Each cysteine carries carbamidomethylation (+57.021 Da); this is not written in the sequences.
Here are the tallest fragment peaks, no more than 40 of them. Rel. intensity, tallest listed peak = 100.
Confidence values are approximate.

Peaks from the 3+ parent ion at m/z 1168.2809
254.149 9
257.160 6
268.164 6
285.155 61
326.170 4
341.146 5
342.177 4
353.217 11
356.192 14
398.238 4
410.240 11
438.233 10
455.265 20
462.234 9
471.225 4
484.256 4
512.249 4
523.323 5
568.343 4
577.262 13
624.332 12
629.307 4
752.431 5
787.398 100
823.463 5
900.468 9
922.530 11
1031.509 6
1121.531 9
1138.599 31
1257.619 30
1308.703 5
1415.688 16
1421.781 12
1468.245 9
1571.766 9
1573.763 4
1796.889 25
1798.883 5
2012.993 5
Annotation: y6 at 787.398 | b3 at 285.155 | y10 at 1257.619 | y16 at 1796.889 | b5 at 455.265 | y12 at 1415.688 | y4 at 577.262 | internal PVALQD at 624.332 | b5-NH3 at 438.233 | y3 at 462.234 | y14 at 1571.766 | y7 at 900.468 | a3 at 257.160 | internal GLP at 268.164 | y8 at 1031.509 | internal DPQ at 341.146 | y18 at 2012.993 | y10++ at 629.307 | internal PLD at 326.170 | b6 at 568.343 | internal QGVG at 342.177 | internal PEMI at 471.225 | internal PLDW at 512.249 | b4 at 398.238
Putative IDs:
#1 NAVLGLPVALQDKAVTDPQGVGTPEMIPLDWEK isolated at M+1 (prob. 80%)
#2 NAVLGLPVALQ[+0.9840]DKAVTDPQGVGTPEMIPLDWEK (prob. 5%)
The 1 Da shift has two readings: isotope or deamidation.
From protein: A-kinase anchor protein 13 (AKAP13, Q12802)
Protein's organism: Homo sapiens
Precursor neutral mass: 3501.821 Da (M+1 peak)

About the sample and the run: The sample comes from Homo sapiens. Digested with trypsin. Peptide fragmentation: HCD.